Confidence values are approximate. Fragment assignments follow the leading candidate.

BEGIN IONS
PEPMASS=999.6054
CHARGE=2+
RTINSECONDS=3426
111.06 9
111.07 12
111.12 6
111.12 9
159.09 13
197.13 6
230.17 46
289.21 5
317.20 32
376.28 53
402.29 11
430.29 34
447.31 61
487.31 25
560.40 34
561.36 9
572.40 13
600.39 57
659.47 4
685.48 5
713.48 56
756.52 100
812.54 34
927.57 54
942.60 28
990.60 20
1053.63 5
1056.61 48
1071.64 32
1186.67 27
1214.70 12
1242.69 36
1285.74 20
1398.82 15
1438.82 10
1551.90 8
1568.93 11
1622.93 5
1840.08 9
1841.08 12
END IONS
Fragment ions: 376.28 is y1, 447.31 is y2, 560.40 is y3, 659.47 is y4, 756.52 is y5, 942.60 is y6, 1071.64 is y7, 1186.67 is y8, 1285.74 is y9, 1398.82 is y10, 1568.93 is y12, 317.20 is b1, 430.29 is b2, 487.31 is b3, 600.39 is b4, 713.48 is b5, 812.54 is b6, 927.57 is b7, 1056.61 is b8, 1242.69 is b9, 1438.82 is b11, 1551.90 is b12, 1622.93 is b13, 1053.63 is y7-18, 289.21 is a1, 402.29 is a2, 572.40 is a4, 685.48 is a5, 1214.70 is a9, 990.60 is p-18^2, 197.13 is internal PV, 159.09 is imm W, 230.17 is intact tag
Best match: (+229.16)-SIGLLVDEWPVIAK(+229.16), 0.99
PTMs: a TMT 6/10/11-plex tag on the N-terminus and a TMT 6/10/11-plex tag on K14
Monoisotopic mass: 1997.1967 Da
Precursor neutral mass: 1997.196 Da
Specificity: one end was not made by the enzyme
Residues whose order the peaks leave open: none

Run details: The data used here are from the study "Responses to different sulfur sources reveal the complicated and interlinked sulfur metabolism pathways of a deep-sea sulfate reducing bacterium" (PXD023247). The biological material was derived from Oceanidesulfovibrio marinus. The peptides result from digestion with trypsin. The instrument was Q Exactive Plus, and the fragmentation method was HCD.